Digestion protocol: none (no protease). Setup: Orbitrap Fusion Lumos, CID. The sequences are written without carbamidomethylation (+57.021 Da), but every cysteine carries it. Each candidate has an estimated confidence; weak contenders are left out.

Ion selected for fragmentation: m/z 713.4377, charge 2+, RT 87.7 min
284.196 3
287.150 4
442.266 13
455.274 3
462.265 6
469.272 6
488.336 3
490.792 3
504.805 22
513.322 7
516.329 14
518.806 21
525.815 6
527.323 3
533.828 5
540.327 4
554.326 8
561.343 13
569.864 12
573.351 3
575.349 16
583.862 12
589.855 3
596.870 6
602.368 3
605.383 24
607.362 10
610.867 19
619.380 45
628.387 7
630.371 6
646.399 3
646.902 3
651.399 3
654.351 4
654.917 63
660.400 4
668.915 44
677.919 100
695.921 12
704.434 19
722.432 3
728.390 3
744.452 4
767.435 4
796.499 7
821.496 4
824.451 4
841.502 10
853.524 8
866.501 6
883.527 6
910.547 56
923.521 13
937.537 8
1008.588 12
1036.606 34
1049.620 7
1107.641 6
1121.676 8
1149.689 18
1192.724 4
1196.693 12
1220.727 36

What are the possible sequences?
- VLFRGGPRGLLAVA: 0.99

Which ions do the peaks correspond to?
284.196 = internal GLL | 442.266 = b8++ | 462.265 = b9-NH3++ | 488.336 = a4 | 516.329 = b4 | 518.806 = b10-NH3++ | 527.323 = b10++ | 533.828 = y11++ | 573.351 = b5 | 575.349 = b11-NH3++ | 583.862 = b11++ | 607.362 = y12++ | 610.867 = b12-NH3++ | 619.380 = b12++ | 630.371 = b6 | 660.400 = b13-NH3++ | 668.915 = b13++ | 704.434 = p-H2O++ | 796.499 = y8 | 853.524 = y9 | 866.501 = b8-NH3 | 883.527 = b8 | 910.547 = y10 | 923.521 = b9-NH3 | 1036.606 = b10-NH3 | 1049.620 = y11-NH3 | 1149.689 = b11-NH3 | 1196.693 = y12-NH3 | 1220.727 = b12-NH3